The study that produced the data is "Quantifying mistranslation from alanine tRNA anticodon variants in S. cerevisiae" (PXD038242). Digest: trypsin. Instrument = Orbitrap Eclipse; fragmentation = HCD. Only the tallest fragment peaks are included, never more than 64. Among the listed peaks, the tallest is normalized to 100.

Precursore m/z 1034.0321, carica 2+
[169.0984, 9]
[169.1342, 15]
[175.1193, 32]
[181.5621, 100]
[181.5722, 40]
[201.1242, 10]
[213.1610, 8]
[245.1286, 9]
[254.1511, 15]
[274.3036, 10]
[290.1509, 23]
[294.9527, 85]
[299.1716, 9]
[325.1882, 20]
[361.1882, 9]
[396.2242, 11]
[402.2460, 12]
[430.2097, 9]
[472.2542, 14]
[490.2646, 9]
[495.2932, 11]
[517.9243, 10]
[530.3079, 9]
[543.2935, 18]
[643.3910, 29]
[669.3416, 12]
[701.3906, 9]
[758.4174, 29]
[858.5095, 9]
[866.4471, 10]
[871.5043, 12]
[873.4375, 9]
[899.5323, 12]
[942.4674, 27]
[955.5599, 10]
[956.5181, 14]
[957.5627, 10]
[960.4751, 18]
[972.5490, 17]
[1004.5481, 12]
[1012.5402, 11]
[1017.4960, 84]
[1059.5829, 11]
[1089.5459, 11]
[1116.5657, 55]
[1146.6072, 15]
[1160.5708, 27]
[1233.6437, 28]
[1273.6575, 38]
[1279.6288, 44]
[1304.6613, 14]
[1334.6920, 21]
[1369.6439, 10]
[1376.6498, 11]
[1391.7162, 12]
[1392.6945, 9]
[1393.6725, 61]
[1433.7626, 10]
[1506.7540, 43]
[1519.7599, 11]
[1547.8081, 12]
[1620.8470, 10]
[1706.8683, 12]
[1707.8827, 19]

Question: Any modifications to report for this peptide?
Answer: Yes, it bears acetylation on K18.

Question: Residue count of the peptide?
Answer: The peptide has 19 residues.

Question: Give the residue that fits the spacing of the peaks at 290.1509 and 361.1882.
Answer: Gap of 71.0373 observed, consistent with residue mass 71.0371 for alanine (A).

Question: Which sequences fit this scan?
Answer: AAFASLLNYVGSDDLQGK(ac)R
Chance of being right: 0.99
Could also be: none

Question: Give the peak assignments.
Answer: 175.1193: y1, 201.1242: internal SL, 290.1509: b3, 299.1716: internal LQG, 361.1882: b4, 402.2460: y3, 430.2097: b5-18, 490.2646: internal LNYV, 530.3079: y4, 543.2935: b6-18, 643.3910: y5, 758.4174: y6, 873.4375: y7, 942.4674: y8-18, 960.4751: y8, 1017.4960: y9, 1116.5657: y10, 1279.6288: y11, 1376.6498: y12-17, 1393.6725: y12, 1506.7540: y13, 1706.8683: y15, 1707.8827: y15 isotope